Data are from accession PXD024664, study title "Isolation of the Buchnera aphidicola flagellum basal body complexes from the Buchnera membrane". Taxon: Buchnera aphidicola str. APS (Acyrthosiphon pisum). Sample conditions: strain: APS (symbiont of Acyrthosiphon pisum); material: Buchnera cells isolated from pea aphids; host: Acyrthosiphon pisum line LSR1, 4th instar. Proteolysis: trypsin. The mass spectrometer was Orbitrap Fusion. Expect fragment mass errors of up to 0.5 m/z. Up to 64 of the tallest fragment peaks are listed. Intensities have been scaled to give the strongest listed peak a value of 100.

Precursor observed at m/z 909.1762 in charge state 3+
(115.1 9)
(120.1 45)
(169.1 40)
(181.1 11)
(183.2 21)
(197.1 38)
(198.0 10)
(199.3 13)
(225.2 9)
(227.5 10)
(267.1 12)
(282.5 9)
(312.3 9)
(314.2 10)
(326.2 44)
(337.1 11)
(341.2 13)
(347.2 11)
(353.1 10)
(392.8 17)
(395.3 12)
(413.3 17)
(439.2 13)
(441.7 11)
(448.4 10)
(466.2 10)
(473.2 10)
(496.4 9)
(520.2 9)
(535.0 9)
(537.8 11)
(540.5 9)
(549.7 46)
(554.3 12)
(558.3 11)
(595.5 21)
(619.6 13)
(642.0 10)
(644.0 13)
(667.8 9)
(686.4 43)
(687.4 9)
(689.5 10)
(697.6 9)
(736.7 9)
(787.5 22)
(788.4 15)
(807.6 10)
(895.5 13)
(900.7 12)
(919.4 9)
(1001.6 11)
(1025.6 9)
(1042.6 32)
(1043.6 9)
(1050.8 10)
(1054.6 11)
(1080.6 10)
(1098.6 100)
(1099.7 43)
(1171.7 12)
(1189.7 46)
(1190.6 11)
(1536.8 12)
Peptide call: LGLGQQQGLFFPVELPTITPIELSK
Confidence: 0.90
Calculated mass: 2724.5102 Da
Share of listed intensity explained: 50%
Cleavages seen: 11 of 24
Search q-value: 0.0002
From protein: Threonine synthase (thrC, P57289)
Location: 21-45
Observed mass: 2724.507 Da
Marked peaks:
120.1  immonium F
341.2  b4
347.2  y3
448.4  b9^2+
549.7  y10^2+
595.5  b11^2+
644.0  b12^2+
686.4  y6
687.4  y6 iso1
787.5  y7
895.5  b9
900.7  y8
1001.6  y9
1025.6  b10-NH3
1042.6  b10
1043.6  b10 iso1
1080.6  y10-H2O
1098.6  y10
1099.7  y10 iso1
1171.7  b11-H2O
1189.7  b11
1190.6  b11 iso1
1536.8  y14